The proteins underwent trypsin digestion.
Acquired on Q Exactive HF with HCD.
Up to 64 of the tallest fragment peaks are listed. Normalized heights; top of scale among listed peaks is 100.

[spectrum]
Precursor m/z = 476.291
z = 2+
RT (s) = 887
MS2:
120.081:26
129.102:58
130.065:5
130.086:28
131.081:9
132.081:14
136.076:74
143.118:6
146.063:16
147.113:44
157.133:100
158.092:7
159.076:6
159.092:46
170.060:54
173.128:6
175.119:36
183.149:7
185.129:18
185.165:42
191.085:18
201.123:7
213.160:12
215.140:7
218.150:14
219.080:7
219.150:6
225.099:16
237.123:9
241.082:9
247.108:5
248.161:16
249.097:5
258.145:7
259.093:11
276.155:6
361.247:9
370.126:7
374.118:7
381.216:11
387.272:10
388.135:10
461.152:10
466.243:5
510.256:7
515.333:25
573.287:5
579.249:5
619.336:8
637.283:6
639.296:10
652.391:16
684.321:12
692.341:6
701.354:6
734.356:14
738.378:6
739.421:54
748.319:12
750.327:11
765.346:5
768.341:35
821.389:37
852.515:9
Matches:
- VLSHQLVR [confident]
Calculated mass: 950.5661 Da
Share of listed intensity explained: 18%
Backbone bonds with an ion: 5 of 7
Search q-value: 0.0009
Fragment matches:
m/z 739.42: y6
m/z 185.17: a2
m/z 175.12: y1
m/z 515.33: y4
m/z 652.39: y5
m/z 213.16: b2
m/z 387.27: y3
m/z 158.09: y1-NH3